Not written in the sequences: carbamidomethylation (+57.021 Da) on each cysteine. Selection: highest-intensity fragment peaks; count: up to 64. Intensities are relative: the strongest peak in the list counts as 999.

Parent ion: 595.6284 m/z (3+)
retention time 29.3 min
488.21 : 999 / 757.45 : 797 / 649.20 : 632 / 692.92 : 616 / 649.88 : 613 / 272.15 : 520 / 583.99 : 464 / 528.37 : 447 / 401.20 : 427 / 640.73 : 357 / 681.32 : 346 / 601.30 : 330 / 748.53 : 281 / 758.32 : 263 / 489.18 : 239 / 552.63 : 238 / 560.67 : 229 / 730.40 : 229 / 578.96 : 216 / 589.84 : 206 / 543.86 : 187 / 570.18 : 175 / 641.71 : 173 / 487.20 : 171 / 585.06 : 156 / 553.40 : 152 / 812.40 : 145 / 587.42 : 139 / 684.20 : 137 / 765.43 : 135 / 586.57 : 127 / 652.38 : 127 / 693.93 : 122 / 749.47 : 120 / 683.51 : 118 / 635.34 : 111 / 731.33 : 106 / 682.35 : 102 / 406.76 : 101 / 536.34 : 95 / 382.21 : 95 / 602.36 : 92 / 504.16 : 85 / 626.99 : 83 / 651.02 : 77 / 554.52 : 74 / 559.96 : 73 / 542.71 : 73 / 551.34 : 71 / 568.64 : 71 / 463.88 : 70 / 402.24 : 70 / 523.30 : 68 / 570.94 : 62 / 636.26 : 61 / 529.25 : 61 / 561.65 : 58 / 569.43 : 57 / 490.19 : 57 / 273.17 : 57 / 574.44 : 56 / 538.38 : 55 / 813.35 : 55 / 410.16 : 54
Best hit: M(+15.99)HILGIMNEEISEPR
Confidence: medium, 65%
Other possibilities: MHILGIM(+15.99)NEEISEPR [very low, 35%]
The site of the modification is ambiguous.
Protein match: Polyribonucleotide nucleotidyltransferase (pnp, A0AAC9QWQ6)
Location: 527-541
Organism: Eubacterium limosum
Precursor neutral mass: 1783.863 Da
Interpreted peaks, taking the likeliest candidate:
272.15: y2
401.20: y3
402.24: y3 isotope
406.76: b7²⁺
463.88: b8²⁺
487.20: y8²⁺
488.21: y4
489.18: y4 isotope
528.37: b9²⁺
583.99: b10-H2O²⁺
589.84: p-H2O³⁺
601.30: y5
602.36: y5 isotope
649.20: b11²⁺
681.32: b6
682.35: b6 isotope
692.92: b12²⁺
730.40: y6
731.33: y6 isotope
757.45: b13²⁺
812.40: b7
813.35: b7 isotope

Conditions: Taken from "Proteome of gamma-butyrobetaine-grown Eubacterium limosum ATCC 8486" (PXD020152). Source species: Eubacterium limosum. Conditions of this sample: strain: ATCC 8486; genome: CP019962.1; material: cells; treatment: gamma-butyrobetaine as growth substrate; dose: 50 mM; medium: defined anaerobic low salt medium. Digestion of the proteins employed trypsin. The spectra were recorded on Orbitrap Fusion. Expect fragment mass errors of up to 0.5 m/z.